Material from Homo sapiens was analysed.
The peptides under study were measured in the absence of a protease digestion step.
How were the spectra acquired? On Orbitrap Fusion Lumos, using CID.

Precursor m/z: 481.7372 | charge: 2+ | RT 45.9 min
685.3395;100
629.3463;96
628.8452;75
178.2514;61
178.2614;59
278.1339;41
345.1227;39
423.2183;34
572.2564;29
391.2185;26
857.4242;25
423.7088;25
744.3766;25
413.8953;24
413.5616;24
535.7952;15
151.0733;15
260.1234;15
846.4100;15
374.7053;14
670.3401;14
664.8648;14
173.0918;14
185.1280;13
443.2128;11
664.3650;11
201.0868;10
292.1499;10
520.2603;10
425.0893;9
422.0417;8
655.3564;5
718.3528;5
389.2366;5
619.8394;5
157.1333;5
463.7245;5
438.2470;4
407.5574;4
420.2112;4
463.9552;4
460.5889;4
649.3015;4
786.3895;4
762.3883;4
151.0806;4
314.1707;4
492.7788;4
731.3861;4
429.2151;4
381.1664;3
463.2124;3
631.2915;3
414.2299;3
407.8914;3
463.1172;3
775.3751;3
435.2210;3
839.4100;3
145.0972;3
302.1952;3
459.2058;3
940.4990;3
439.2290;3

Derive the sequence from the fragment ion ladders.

A neutral mass of 961.460 Da follows from the precursor at m/z 481.7372 with charge 2+.

y ions in order from the C-terminus, measured from water plus a proton (19.018):
y ion 278.1339: +259.1161 = a gap that may be C + R, or K + M, or M + Q (this step gives no order)
y ion 391.2185: +113.0846 = L/I
y ion 520.2603: +129.0418 = E
y ion 649.3015: +129.0412 = E
y ion 762.3883: +113.0868 = L/I
From the end of the y ladder to the whole peptide (MH+): 200.08 = a gap that may be A + E, or C + P (this step gives no order)

b series (read from the N-terminus; start 1.007, a proton):
b2 201.0868: +200.0795 = a gap that may be A + E, or C + P (this step gives no order)
b3 314.1707: +113.0839 = L/I
b4 443.2128: +129.0421 = E
b5 572.2564: +129.0436 = E
b6 685.3395: +113.0831 = L/I
b7 786.3895: +101.0500 = T
b8 857.4242: +71.0347 = A
Difference between MH+ less water and the last b ion: 87.03 = S

From these steps alone: (200.0795 Da)LEELTAS. Any L could be I.

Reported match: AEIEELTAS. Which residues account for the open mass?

The gap of 200.0795 is AE, calculated 200.080.
The whole peptide comes to 961.460 Da, against 961.460 measured.

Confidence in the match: 0.99
What each peak is:
m/z 685.3395: b6
m/z 278.1339: y3
m/z 572.2564: b5
m/z 391.2185: y4
m/z 857.4242: b8
m/z 744.3766: y7-H2O
m/z 260.1234: y3-H2O
m/z 173.0918: a2
m/z 443.2128: b4
m/z 201.0868: b2
m/z 520.2603: y5
m/z 649.3015: y6
m/z 786.3895: b7
m/z 762.3883: y7
m/z 314.1707: b3
m/z 631.2915: y6-H2O
m/z 839.4100: b8-H2O